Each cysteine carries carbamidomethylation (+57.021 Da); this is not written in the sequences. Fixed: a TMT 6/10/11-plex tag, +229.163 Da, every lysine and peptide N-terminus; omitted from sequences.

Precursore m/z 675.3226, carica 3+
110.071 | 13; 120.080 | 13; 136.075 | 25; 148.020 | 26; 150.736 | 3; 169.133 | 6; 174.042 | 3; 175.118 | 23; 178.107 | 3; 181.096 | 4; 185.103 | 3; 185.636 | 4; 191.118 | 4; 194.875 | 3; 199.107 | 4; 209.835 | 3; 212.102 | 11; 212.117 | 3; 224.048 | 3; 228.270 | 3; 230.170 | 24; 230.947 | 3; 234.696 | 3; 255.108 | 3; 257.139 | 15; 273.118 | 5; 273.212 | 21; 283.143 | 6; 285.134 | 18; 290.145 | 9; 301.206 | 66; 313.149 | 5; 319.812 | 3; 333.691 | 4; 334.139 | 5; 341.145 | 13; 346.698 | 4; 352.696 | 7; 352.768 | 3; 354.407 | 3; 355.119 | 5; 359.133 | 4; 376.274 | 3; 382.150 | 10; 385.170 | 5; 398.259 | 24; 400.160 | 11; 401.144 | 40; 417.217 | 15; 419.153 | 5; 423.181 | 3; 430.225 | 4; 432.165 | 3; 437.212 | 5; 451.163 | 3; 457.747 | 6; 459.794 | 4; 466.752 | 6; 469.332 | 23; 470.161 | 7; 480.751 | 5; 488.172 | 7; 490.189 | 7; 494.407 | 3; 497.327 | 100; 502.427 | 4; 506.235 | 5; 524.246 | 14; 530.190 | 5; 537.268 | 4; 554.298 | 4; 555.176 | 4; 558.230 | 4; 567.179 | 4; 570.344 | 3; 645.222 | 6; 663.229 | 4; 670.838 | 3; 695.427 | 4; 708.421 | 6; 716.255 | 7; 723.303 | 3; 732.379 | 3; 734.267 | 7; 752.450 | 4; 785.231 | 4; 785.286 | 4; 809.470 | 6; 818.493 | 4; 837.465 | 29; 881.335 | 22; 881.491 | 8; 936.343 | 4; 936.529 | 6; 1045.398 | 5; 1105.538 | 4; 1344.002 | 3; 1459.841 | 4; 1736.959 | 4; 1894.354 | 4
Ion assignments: b(3)+ 497.327, b(1)+ 301.206, imm. Y 136.075, b(2)+ 398.259, intact tag 230.170, y(1)+ 175.118, a(3)+ 469.332, y(7)+ 881.335, a(1)+ 273.212, y(4)+ 524.246, imm. F 120.080, y(2)+ 290.145, b(7)+ 881.491, y(6)+ 734.267, y(6)-H2O+ 716.255, y(5)-H2O+ 645.222, y(3)+ 437.212, y(2)-NH3+ 273.118, y(4)-H2O+ 506.235, int. PTGE 385.170, int. PT-H2O 181.096, b(6)+ 752.450, y(5)+ 663.229, int. PT 199.107, b(5)+ 695.427, y(7)-H2O++ 432.165
Candidates, best first:
1. APVPTGEVYFADSFDR with an aluminium ion in place of three protons (+23.958 Da); the site is not settled	high, 90%
Species: Mus musculus | Observed mass: 2022.946 Da

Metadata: Organism: Mus musculus. Sample conditions: strain: C57BL/6J; genotype: wild type. Protease for the digest: trypsin. What were the spectra measured on? Orbitrap Fusion Lumos.